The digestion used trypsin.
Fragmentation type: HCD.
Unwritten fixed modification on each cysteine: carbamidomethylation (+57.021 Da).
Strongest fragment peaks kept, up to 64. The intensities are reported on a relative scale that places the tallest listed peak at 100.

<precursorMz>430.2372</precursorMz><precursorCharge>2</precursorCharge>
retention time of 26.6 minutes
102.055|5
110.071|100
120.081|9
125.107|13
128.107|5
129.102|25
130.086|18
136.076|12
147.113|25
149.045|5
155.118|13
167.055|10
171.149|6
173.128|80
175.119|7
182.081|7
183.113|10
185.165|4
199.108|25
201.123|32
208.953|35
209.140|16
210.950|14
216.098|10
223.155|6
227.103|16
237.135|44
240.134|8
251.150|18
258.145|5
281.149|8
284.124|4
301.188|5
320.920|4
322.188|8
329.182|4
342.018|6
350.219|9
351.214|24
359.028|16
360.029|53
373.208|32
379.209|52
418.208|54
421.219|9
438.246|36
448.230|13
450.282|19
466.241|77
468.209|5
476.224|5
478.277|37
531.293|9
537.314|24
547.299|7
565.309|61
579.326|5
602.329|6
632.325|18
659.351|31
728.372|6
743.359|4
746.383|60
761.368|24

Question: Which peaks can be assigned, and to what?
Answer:
  182.08 y1 +Y
  281.15 y2 +V
  418.21 y3 +H
  531.29 y4 +L
  602.33 y5 +A
  659.35 y6 +G
  746.38 y7 +S
  201.12 b2 +LS
  258.15 b3 +G
  329.18 b4 +A
  579.33 b6 +LH
  728.37 y7-H2O
  183.11 b2-H2O
  240.13 b3-H2O
  173.13 a2
  301.19 a4
  216.10 SGA internal
  322.19 ALH internal
  350.22 LHV internal
  379.21 GALH internal
  110.07 imm(H)
  136.08 imm(Y)

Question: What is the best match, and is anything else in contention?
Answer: LSGALHVY 99%

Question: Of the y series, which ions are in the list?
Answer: y1, y2, y3, y4, y5, y6 and y7.

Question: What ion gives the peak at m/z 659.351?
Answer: It is y6 at m/z 659.351: the last 6 residues (GALHVY), charge 1+.

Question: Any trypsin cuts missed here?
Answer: No missed sites.

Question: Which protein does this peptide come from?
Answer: Phosphatidylinositol-glycan-specific phospholipase D (Gpld1, O70362), residues 825 to 832.